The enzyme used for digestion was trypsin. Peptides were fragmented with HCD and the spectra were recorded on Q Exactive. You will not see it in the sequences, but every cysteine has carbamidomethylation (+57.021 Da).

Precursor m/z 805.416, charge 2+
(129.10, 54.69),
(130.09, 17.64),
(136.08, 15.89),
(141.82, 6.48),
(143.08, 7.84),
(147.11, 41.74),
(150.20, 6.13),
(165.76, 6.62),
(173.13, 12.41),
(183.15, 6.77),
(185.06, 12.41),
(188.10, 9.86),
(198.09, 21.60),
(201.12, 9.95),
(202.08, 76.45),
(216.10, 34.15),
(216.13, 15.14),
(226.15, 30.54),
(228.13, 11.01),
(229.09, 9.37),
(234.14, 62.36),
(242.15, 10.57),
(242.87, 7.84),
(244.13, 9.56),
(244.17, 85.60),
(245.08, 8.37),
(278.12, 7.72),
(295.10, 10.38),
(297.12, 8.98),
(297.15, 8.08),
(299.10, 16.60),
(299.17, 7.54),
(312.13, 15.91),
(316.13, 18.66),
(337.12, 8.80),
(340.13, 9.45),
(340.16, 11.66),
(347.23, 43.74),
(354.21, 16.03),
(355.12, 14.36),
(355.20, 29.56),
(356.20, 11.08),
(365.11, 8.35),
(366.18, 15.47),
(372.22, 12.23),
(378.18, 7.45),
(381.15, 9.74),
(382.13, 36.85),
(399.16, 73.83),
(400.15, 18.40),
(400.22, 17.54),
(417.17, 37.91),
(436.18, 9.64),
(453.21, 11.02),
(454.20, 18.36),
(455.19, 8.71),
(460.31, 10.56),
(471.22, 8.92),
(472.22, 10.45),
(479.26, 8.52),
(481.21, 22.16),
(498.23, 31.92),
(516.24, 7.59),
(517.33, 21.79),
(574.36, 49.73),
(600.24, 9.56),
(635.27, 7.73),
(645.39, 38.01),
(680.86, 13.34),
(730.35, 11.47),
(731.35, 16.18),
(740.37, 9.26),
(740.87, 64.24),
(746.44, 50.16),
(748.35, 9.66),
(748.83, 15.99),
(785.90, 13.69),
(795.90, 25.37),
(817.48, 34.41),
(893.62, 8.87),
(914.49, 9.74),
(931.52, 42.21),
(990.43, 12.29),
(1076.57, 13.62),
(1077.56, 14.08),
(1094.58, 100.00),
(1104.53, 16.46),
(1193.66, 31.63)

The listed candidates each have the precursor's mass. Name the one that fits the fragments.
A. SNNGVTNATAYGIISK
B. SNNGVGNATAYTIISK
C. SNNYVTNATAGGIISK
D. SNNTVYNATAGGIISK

Select D (SNNTVYNATAGGIISK). b and y ions that find a matching peak: 8 for A, 7 for B, 12 for C and 16 for D.

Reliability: confident, 99%
Explained peaks: [(129.10, "y1-H2O"), (130.09, "y1-NH3"), (136.08, "immonium Y"), (147.11, "y1"), (173.13, "TV-CO internal"), (185.06, "b2-NH3"), (188.10, "NT-CO internal"), (198.09, "NT-H2O internal"), (201.12, "TV internal"), (202.08, "b2"), (216.10, "NT internal"), (216.13, "y2-H2O"), (228.13, "GGI internal"), (229.09, "NN internal"), (234.14, "y2"), (244.13, "ATA internal"), (278.12, "YN internal"), (299.10, "b3-NH3"), (299.17, "AGGI internal"), (316.13, "b3"), (347.23, "y3"), (399.16, "b4-H2O"), (417.17, "b4"), (460.31, "y4"), (498.23, "b5-H2O"), (516.24, "b5"), (517.33, "y5"), (574.36, "y6"), (645.39, "y7"), (746.44, "y8"), (817.48, "y9"), (914.49, "y10-NH3"), (931.52, "y10"), (1076.57, "y11-H2O"), (1077.56, "y11-NH3"), (1094.58, "y11"), (1193.66, "y12")]